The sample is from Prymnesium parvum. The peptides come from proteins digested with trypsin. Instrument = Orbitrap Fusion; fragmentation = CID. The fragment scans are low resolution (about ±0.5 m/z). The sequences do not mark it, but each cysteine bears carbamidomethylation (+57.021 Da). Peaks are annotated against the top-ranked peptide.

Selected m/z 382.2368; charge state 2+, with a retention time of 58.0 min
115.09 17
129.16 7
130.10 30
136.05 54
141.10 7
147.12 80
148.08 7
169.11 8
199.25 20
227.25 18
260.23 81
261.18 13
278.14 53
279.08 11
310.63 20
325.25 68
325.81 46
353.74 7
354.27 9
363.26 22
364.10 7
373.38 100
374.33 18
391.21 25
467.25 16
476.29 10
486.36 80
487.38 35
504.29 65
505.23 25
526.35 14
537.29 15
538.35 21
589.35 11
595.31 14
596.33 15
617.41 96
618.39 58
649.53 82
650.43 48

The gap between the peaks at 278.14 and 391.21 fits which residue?
Here the gap is 113.07, a match for leucine or isoleucine (L/I) with its residue mass of 113.08.

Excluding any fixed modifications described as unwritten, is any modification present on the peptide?
Negative.

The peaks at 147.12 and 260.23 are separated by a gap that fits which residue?
Taking the difference yields 113.11, in agreement with leucine or isoleucine (L/I), residue mass 113.08.

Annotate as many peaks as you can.
y1 (147.12) | y2 (260.23) | y4 (486.36) | y5 (649.53) | y5(2+) (325.25) | y6(2+) (353.74) | b2 (115.09) | b3 (278.14) | b4 (391.21) | b5 (504.29) | b6 (617.41) | y1-H2O (129.16) | a4 (363.26) | a5 (476.29) | a6 (589.35) | immonium Y (136.05) | y4+i (487.38) | b5+i (505.23)

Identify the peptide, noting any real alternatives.
GGYILIK (almost certain)

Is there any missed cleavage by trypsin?
There are none.